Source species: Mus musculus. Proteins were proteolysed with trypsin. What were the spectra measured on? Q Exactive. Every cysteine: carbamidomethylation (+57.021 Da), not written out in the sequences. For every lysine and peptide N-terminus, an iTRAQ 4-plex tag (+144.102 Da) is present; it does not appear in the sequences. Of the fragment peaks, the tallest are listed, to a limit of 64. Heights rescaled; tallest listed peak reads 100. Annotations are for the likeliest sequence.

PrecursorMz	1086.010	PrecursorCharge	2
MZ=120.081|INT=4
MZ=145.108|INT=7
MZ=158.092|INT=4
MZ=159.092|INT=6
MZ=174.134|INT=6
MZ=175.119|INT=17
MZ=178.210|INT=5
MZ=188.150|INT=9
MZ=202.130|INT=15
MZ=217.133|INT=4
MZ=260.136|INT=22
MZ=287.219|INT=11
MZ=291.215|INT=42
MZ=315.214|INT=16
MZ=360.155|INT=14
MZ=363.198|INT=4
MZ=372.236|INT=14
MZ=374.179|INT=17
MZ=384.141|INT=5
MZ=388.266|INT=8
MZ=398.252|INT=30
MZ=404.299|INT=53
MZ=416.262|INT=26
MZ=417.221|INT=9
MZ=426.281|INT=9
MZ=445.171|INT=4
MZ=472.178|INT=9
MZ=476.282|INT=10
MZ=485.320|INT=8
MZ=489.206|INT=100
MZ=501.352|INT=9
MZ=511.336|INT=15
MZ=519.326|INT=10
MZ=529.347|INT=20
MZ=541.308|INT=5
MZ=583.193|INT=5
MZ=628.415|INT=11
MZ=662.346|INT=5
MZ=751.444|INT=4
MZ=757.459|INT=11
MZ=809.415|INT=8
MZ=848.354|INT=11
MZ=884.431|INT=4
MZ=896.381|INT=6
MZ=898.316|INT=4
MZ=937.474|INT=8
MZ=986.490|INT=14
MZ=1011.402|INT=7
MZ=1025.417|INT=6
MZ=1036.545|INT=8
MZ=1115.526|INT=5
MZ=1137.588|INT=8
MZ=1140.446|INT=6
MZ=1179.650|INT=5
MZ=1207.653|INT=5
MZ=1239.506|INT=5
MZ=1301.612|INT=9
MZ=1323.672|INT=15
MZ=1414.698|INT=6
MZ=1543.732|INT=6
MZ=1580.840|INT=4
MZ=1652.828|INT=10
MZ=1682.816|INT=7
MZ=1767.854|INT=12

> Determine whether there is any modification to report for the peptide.
No reportable modification.

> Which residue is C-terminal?
Arginine, R.

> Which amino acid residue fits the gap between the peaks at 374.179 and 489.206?
Subtraction gives 115.027, which matches the residue mass of aspartate (D) (115.027).

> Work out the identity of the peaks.
120.08 is immonium F; 145.11 is cleaved tag; 158.09 is y1-NH3; 159.09 is immonium W; 175.12 is y1; 260.14 is b1; 360.16 is int DPF; 363.20 is y3; 374.18 is b2; 472.18 is b3-NH3; 476.28 is y4; 489.21 is b3; 662.35 is y6; 809.42 is y7; 848.35 is b6; 937.47 is y8; 1036.55 is y9; 1137.59 is y10; 1323.67 is y11; 1682.82 is y14

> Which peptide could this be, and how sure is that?
1) DNDPFDWTVQFGELTSR (99%)

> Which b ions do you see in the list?
b1, b2, b3 and b6.

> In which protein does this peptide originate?
Testisin (Prss21, Q9JHJ7), residues 100 to 116.

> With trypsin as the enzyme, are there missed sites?
Zero missed sites.